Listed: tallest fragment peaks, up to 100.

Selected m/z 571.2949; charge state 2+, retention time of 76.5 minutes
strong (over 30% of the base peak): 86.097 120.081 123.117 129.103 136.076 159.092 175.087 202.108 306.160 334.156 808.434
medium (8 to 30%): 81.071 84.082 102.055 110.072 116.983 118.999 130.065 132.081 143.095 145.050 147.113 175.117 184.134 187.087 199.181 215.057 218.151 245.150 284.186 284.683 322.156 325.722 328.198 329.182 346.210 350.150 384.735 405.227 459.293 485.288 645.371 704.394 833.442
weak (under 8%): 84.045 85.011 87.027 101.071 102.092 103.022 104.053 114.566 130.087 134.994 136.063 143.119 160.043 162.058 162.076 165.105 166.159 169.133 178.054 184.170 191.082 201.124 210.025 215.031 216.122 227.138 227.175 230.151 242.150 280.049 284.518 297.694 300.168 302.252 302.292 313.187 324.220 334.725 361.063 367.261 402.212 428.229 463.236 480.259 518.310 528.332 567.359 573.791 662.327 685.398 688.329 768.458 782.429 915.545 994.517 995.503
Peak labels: immonium Q-NH3 (84.045), immonium K-NH3 (84.082), immonium L/I (86.097), immonium Q (101.071), immonium F (120.081), y1-H2O (129.103), y1-NH3 (130.087), immonium Y (136.076), y1 (147.113), immonium W (159.092), y2-NH3 (201.124), y2 (218.151), y4 2+ (230.151), a2 (306.160), internal LQA (313.187), y3-H2O (328.198), y3-NH3 (329.182), b2 (334.156), y3 (346.210), internal WLQ (428.229), y4 (459.293), internal YWL (463.236), y5 (645.371), y6 (808.434), y7 (994.517)
Best hit: FWYWLQAK, probability 0.99
Chemical formula: C60H76N12O11
Precursor mass error: -0.4 ppm
Backbone bonds with an ion: 7 of 7
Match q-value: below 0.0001
Protein match: Uncharacterized protein (Esi_0002_0150, D7FQ44)
Measured neutral mass: 1140.575 Da
Stretches of unproven order: none

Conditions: The sample was taken from Ectocarpus siliculosus. Sample conditions: strain: Ec32; material: histones from isolated nuclei; extract: acid-extracted histones, SDS-PAGE gel band, protease digest. Enzyme: trypsin. Precursors were fragmented using HCD; instrument: Q Exactive HF-X.